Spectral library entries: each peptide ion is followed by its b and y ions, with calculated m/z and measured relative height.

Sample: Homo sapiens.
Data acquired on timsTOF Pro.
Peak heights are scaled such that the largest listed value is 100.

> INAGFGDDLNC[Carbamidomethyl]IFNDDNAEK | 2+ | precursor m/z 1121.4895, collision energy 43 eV
228.134 59% [b2]; 299.171 71% [b3]
356.193 100% [b4]; 461.235 89% [y4]
503.261 90% [b5]; 576.262 52% [y5]
675.310 80% [b7]; 691.289 52% [y6]
790.337 54% [b8]; 805.332 92% [y7]
903.421 33% [b9]; 952.401 46% [y8]
1017.464 59% [b10]; 1065.485 61% [y9]
1225.515 55% [y10]; 1290.578 46% [b12]
1339.558 61% [y11]; 1682.696 45% [y14]

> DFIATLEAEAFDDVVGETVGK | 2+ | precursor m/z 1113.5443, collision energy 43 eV
263.103 38% [b2]; 303.203 64% [y3]
376.187 65% [b3]; 404.250 57% [y4]
447.224 18% [b4]; 533.293 39% [y5]
548.271 44% [b5]; 590.314 100% [y6]
661.356 50% [b6]; 689.383 42% [y7]
788.451 55% [y8]; 790.398 69% [b7]
861.435 48% [b8]; 903.478 39% [y9]
990.478 20% [b9]; 1018.505 19% [y10]
1061.515 17% [b10]; 1165.573 12% [y11]
1236.611 7% [y12]; 1365.653 21% [y13]
1436.690 45% [y14]; 1565.733 21% [y15]
1636.774 23% [b15]

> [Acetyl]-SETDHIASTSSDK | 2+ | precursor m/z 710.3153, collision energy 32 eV
360.140 100% [b3]; 612.226 80% [b5]
725.310 62% [b6]; 796.347 70% [b7]
808.405 71% [y8]; 984.427 56% [b9]